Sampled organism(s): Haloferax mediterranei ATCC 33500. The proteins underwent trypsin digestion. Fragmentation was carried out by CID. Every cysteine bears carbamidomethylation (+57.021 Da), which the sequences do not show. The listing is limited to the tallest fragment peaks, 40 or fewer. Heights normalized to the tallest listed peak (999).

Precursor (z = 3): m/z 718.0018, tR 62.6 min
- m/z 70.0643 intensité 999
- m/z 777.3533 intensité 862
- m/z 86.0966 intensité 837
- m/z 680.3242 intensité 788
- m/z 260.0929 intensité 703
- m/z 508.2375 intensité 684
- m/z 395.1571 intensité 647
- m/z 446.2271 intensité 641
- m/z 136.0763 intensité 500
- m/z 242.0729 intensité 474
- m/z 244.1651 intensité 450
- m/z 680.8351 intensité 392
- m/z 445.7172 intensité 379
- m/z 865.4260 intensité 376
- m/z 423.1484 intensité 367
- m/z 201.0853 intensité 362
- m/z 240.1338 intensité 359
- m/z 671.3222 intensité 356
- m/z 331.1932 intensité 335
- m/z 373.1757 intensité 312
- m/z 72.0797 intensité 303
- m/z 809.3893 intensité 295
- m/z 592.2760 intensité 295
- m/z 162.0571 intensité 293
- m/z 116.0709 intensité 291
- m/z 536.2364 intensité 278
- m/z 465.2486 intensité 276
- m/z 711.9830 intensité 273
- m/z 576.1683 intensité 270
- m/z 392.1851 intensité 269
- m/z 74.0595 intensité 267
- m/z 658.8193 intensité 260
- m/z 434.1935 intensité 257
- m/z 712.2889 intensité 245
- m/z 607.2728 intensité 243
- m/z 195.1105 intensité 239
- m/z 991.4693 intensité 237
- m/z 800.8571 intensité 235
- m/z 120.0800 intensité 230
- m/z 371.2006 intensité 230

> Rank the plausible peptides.
GSDYLADAPAAETLCK[Carbamyl]DSPK
Reliability: probable

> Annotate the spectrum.
74.0595 (y1++) | 244.1651 (y2) | 331.1932 (y3) | 446.2271 (y4) | 777.3533 (y6) | 445.7172 (y7++) | 991.4693 (y8) | 680.3242 (y12++) | 865.4260 (y16++) | 423.1484 (b4) | 536.2364 (b5) | 607.2728 (b6) | 671.3222 (y12-H2O++) | 242.0729 (b3-H2O) | 395.1571 (a4) | 508.2375 (a5) | 711.9830 (p-H2O+++) | 201.0853 (int. AE) | 240.1338 (int. APA) | 70.0643 (imm(P)) | 86.0966 (imm(L/I)) | 136.0763 (imm(Y))

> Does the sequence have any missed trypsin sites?
Zero.

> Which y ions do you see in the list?
y1, y2, y3, y4, y6, y7, y8, y12 and y16.

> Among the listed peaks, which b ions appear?
b4, b5 and b6.

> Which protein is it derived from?
succinate dehydrogenase (sdhA, I3R8D5), residues 69 to 88.